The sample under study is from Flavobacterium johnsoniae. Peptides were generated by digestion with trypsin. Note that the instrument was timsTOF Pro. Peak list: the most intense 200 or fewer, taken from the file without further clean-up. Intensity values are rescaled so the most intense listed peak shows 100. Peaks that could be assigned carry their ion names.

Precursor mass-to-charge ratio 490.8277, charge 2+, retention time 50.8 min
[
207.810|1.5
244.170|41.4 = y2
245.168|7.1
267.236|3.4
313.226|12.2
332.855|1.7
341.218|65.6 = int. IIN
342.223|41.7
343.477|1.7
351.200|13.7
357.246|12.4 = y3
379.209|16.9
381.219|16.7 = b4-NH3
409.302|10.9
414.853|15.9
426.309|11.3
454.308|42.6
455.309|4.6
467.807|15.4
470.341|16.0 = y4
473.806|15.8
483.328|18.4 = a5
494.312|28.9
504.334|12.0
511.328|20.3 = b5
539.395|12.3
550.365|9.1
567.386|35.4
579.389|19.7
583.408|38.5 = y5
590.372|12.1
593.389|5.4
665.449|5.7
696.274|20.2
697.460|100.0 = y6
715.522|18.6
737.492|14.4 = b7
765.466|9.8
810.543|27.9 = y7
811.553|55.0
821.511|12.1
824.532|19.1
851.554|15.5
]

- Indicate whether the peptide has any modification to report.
  No, none.

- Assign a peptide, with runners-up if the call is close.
  GIINLLIPK (prob. 0.99)

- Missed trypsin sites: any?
  None.

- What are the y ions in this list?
  y2, y3, y4, y5, y6 and y7.

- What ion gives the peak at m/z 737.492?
  That peak, m/z 737.492, is b7: the first 7 residues (GIINLLI), charge 1+.

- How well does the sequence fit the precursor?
  The error is -2.2 ppm, given a calculated m/z of 490.8288.